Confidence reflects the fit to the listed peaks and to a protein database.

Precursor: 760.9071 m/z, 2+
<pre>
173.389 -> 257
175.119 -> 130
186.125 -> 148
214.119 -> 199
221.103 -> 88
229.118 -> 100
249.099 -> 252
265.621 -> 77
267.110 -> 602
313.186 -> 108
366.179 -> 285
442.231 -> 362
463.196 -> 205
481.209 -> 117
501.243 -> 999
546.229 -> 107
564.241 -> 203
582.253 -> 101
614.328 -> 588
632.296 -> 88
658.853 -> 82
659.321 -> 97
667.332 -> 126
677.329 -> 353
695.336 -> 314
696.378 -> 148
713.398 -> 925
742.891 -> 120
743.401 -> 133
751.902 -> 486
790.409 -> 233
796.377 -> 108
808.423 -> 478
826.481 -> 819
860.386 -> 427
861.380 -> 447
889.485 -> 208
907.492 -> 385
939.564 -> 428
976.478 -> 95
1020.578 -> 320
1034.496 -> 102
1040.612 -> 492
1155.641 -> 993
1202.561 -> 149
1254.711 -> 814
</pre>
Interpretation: EHVDTLIVIPNDR
Estimated confidence: confident
Molecular formula: C66H109N19O22; Calculated mass: 1519.7995 Da; Precursor error: +0.1 ppm; Bonds covered: 9 of 12; Source protein: Cell division protein FtsZ (ftsZ, A0A0D8FTN2); Residues: 153-165; Organism: Ferrimicrobium acidiphilum; Observed mass: 1519.800 Da; Order not shown by the fragments: E1-H2, P10-D12
Peak assignments:
y1 175.119
b2-H2O 249.099
b2 267.110
b3 366.179
b4-H2O 463.196
b4 481.209
y4 501.243
b5-H2O 564.241
b5 582.253
y5 614.328
b6-H2O 677.329
b6 695.336
y6 713.398
parent-H2O++ 751.902
b7-H2O 790.409
b7 808.423
y7 826.481
b8-H2O 889.485
b8 907.492
y8 939.564
b9 1020.578
y9 1040.612
y10 1155.641
y11 1254.711

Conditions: Taxon: Ferrimicrobium acidiphilum DSM 19497. Experimental condition: run type: fraction series; strain: DSM 19497; material: cells; fraction: basic reverse phase fraction 07. Proteolytic enzyme: trypsin. The mass spectrometer used was Orbitrap Fusion, with HCD as the fragmentation method.